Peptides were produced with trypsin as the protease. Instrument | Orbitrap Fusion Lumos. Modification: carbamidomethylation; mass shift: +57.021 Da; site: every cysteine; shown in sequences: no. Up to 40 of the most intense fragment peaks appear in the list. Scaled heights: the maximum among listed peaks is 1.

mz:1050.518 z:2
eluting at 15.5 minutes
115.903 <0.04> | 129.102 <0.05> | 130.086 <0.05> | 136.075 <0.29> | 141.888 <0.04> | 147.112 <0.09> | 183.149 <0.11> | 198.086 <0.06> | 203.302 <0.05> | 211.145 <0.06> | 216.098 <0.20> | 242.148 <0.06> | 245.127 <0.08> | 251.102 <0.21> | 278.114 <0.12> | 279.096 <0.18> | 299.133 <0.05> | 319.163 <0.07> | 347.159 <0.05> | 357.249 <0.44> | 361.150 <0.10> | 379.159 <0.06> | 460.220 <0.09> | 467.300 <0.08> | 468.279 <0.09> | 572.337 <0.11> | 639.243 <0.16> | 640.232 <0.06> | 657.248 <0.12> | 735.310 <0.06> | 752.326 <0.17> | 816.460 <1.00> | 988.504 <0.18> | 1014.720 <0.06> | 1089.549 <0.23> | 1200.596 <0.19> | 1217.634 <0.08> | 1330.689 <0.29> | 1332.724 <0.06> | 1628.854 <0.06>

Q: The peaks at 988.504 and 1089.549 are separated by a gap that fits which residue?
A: The step is 101.045; threonine (T) has residue mass 101.048 and matches it.

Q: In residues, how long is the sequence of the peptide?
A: The peptide has 18 residues.

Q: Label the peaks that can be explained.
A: y1-H2O 129.102, y1-NH3 130.086, immonium Y 136.075, y1 147.112, internal-PI-CO 183.149, internal-NT-H2O 198.086, internal-PI 211.145, internal-NT 216.098, internal-LQ 242.148, internal-PF 245.127, a2 251.102, internal-YN 278.114, b2 279.096, y3 357.249, internal-YNT-H2O 361.150, internal-YNT 379.159, internal-PFSQ 460.220, y4-NH3 468.279, y5 572.337, b5-H2O 639.243, b5 657.248, b6-H2O 752.326, y7 816.460, y9 988.504, y10 1089.549, y11-NH3 1200.596, y12 1330.689

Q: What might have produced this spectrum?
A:
* DYYNTLLQTGDPFSQPIK, 0.99